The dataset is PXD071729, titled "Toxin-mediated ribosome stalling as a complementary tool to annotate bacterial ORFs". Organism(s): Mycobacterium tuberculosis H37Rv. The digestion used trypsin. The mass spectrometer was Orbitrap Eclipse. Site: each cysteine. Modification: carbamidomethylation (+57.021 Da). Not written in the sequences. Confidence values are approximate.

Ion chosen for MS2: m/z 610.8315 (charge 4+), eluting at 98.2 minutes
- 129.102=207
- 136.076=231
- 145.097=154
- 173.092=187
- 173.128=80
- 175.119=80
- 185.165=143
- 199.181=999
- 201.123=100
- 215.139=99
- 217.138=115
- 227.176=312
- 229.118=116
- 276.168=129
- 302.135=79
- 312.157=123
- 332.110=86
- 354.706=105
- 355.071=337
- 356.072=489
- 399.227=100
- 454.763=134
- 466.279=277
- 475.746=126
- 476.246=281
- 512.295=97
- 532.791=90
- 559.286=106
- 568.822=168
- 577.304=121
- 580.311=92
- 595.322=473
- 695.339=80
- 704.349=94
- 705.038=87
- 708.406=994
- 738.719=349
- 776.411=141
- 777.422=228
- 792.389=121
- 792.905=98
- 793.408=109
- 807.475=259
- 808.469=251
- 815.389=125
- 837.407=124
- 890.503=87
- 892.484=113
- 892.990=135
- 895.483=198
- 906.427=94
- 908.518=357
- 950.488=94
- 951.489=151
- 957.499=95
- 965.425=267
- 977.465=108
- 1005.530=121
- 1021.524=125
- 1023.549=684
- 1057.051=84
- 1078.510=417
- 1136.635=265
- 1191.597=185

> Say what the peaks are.
466.28 → y3 +YRK
595.32 → y4 +E
708.41 → y5 +L
354.71 → y5++
807.48 → y6 +V
908.52 → y7 +T
454.76 → y7++
1023.55 → y8 +D
1136.64 → y9 +I
568.82 → y9++
892.48 → y15++
1021.52 → y17++ +EE
1057.05 → y18++ +A
705.04 → y18+++
738.72 → y19+++ +T
776.41 → y20+++ +L
227.18 → b2 +IL
1191.60 → b11
129.10 → y1-H2O
1005.53 → y8-H2O
199.18 → a2
145.10 → internal TA-CO
173.09 → internal TA
173.13 → internal TV-CO
201.12 → internal TV
215.14 → internal LT
229.12 → internal ID
302.14 → internal TAE
399.23 → internal GIID
136.08 → Imm-Y
892.99 → y15++ M+1

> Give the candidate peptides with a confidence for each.
ILTAEEAKDYGIIDTVLEYRK (confidence 0.99)

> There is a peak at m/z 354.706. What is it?
m/z 354.706 is due to y5++, that is, the last 5 residues (LEYRK), charge 2+.

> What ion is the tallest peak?
For m/z 199.181, the assignment is a2: the first 2 residues (IL), charge 1+, minus CO.

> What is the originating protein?
ATP-dependent Clp protease proteolytic subunit 2 (clpP2, P9WPC3), residues 188 to 208.